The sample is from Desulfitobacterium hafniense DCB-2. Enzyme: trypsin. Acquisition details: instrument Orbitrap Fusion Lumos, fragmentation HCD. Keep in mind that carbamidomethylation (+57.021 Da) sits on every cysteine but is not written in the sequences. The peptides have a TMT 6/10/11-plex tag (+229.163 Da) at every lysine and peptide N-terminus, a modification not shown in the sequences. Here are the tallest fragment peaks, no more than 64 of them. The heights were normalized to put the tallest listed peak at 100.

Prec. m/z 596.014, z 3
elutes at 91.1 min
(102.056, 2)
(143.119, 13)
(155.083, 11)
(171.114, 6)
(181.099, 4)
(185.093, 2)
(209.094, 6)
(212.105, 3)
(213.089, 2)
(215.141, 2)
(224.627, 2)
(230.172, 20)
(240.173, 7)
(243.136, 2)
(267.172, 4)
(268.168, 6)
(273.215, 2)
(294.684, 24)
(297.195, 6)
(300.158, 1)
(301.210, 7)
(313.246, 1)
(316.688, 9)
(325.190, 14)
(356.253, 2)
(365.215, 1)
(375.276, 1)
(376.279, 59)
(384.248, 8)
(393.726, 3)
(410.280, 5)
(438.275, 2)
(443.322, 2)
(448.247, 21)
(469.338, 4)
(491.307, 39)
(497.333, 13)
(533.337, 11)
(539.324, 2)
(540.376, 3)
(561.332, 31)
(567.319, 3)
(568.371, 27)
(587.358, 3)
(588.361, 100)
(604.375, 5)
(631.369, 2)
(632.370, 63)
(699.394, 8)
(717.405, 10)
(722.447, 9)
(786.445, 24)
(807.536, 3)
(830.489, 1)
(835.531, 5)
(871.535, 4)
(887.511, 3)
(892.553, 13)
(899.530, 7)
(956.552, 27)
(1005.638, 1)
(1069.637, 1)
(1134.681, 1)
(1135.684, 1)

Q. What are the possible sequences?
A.
1. AM[Oxidation]IAPGLGLEPDK (confidence 99%)

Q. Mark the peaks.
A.
- 376.279: y1
- 491.307: y2
- 588.361: y3
- 294.684: y3 2+
- 717.405: y4
- 830.489: y5
- 887.511: y6
- 301.210: b1
- 448.247: b2
- 561.332: b3
- 632.370: b4
- 786.445: b6
- 899.530: b7
- 956.552: b8
- 1069.637: b9
- 699.394: y4-H2O
- 384.248: b2-CH4SO
- 497.333: b3-CH4SO
- 568.371: b4-CH4SO
- 722.447: b6-CH4SO
- 835.531: b7-CH4SO
- 892.553: b8-CH4SO
- 1005.638: b9-CH4SO
- 1134.681: b10-CH4SO
- 273.215: a1
- 533.337: a3
- 604.375: a4
- 871.535: a7
- 143.119: int(GL-CO)
- 155.083: int(PG)
- 171.114: int(GL)
- 185.093: int(PD-CO)
- 213.089: int(PD)
- 215.141: int(LE-CO)
- 243.136: int(LE)
- 268.168: int(PGL)
- 300.158: int(GLE)
- 325.190: int(PGLG)
- 438.275: int(PGLGL)
- 567.319: int(PGLGLE)
- 102.056: Imm-E
- 230.172: tag ion
- 1135.684: b10-CH4SO isotope

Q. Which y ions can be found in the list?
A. y1, y2, y3, y4, y5 and y6.